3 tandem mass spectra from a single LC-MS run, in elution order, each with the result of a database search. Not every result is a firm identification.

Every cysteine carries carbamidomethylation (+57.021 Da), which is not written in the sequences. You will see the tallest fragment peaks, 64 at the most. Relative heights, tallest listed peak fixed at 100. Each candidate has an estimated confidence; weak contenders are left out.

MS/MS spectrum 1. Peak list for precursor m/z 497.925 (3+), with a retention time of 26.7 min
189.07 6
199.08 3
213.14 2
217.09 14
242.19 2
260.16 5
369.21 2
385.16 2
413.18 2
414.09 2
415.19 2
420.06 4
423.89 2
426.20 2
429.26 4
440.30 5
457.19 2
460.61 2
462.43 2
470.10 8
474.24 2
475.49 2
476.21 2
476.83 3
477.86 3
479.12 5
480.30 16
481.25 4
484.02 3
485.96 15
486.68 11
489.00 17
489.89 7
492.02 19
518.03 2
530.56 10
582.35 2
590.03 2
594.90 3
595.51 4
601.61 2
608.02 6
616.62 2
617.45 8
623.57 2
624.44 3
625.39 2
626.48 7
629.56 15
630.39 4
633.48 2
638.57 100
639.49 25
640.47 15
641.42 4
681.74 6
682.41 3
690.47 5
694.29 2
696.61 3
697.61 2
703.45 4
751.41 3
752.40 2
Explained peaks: -
Peptide candidates: unknown
Observed mass: 1490.753 Da

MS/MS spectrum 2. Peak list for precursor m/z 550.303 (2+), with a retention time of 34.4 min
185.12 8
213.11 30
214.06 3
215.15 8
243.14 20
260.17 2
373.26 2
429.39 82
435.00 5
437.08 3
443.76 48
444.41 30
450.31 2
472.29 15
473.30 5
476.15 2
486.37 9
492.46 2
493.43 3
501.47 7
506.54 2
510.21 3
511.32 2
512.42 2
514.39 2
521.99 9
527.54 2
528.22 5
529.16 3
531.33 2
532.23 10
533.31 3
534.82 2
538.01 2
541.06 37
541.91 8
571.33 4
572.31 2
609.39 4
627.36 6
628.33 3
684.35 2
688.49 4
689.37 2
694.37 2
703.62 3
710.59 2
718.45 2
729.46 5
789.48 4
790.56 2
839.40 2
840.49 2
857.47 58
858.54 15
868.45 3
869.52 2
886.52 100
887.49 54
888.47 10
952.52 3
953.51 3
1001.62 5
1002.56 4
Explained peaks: -
Peptide candidates: not identified
Observed mass: 1098.591 Da

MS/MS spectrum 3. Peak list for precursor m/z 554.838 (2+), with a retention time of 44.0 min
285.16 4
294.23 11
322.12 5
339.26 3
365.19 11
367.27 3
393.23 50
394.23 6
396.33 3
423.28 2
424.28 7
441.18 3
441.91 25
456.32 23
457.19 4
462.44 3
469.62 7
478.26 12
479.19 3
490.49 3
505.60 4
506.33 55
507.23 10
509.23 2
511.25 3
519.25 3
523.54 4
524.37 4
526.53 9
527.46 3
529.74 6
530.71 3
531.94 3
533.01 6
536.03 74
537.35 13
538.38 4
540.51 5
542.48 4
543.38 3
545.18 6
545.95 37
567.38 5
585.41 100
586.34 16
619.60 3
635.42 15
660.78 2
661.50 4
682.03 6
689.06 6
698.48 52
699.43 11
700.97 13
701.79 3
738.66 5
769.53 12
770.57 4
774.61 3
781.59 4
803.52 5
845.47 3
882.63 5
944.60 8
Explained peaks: -
Peptide candidates: unknown
Observed mass: 1107.661 Da

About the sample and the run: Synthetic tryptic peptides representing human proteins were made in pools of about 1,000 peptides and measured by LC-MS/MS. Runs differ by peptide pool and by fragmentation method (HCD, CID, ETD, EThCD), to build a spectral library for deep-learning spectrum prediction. Sample details: run type: standard; material: synthetic tryptic peptide pool. Fragmentation was carried out by CID, with Orbitrap Fusion ETD as the instrument. Fragments were measured at unit resolution, so match them within 0.5 m/z. Sample: chemically synthesised peptides.